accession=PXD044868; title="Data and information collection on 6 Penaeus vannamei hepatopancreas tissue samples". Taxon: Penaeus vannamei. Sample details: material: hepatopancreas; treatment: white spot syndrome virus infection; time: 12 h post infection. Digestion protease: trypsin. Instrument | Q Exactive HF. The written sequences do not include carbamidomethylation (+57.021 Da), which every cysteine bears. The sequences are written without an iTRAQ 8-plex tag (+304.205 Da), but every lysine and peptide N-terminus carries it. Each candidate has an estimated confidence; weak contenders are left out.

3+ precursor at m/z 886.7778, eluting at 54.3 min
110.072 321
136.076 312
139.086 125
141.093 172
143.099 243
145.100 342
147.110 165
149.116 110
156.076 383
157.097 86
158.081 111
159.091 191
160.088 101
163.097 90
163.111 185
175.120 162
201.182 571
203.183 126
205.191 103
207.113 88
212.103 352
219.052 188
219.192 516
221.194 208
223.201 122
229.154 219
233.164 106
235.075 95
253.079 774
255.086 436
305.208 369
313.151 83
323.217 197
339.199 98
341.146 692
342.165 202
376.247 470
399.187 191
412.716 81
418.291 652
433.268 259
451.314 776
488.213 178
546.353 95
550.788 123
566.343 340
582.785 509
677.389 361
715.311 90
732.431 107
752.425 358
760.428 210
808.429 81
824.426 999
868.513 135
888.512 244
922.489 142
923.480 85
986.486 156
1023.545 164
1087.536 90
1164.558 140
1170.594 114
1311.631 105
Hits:
1) AGPFM(ox)PNEFLFTSM(ox)WDK - 99%
Modified residues: oxidation on M5 and oxidation on M14
Monoisotopic mass: 2657.3119 Da
Precursor error: -0.1 ppm
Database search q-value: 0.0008
Measured neutral mass: 2657.312 Da
Peak labels: 159.091 -> Imm-W; 341.146 -> internal PNE; 376.247 -> b_1; 433.268 -> b_2; 451.314 -> y_1; 488.213 -> internal PNEF; 566.343 -> y_2; 677.389 -> b_4; 752.425 -> y_3; 760.428 -> b_5-CH4SO; 824.426 -> b_5; 922.489 -> y_5-CH4SO; 986.486 -> y_5; 1087.536 -> y_6; 1164.558 -> b_8; 1311.631 -> b_9